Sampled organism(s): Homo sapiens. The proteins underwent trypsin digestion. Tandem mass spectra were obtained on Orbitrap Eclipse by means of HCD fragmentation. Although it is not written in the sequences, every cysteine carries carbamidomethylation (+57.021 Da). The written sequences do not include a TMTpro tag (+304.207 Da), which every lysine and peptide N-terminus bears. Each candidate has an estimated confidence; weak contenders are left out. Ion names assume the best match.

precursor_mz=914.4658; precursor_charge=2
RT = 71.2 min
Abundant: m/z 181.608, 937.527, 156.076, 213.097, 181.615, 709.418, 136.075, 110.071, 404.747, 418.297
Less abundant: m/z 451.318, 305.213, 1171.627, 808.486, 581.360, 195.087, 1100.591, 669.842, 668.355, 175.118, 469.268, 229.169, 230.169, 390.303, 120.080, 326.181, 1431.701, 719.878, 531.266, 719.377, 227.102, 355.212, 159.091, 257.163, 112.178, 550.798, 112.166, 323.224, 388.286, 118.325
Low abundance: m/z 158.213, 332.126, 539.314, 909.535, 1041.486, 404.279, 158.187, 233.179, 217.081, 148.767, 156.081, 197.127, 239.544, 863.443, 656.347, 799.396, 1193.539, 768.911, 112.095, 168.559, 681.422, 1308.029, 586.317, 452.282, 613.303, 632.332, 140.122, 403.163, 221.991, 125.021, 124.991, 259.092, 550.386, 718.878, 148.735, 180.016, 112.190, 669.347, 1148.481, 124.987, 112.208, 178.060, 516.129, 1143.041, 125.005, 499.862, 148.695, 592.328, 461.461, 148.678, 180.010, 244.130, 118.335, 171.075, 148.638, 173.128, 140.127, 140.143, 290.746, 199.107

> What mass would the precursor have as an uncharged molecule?
1826.917 Da, found by subtracting 1.00728 from the m/z and multiplying the difference by 2.

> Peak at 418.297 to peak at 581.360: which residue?
Gap of 163.063 observed, consistent with residue mass 163.063 for tyrosine (Y).

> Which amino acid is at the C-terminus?
Histidine, H.

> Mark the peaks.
{"156.076": "y1 +H", "213.097": "y2 +G", "326.181": "y3 +I", "418.297": "b1 +L", "581.360": "b2 +Y", "709.418": "b3 +Q", "808.486": "b4 +V", "937.527": "b5 +E", "1100.591": "b6 +Y", "1171.627": "b7 +A", "1431.701": "b9 +ME", "195.087": "y2-H2O", "390.303": "a1", "681.422": "a3", "909.535": "a5", "332.126": "internal-AME", "403.163": "internal-AMEA", "110.071": "imm H", "136.075": "imm Y", "305.213": "intact tag"}

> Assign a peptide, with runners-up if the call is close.
LYQVEYAMEAIGH
Chance of being right: 99%

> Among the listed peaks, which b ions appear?
b1, b2, b3, b4, b5, b6, b7 and b9.

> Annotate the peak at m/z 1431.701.
At m/z 1431.701: b9, corresponding to the first 9 residues (LYQVEYAME), charge 1+.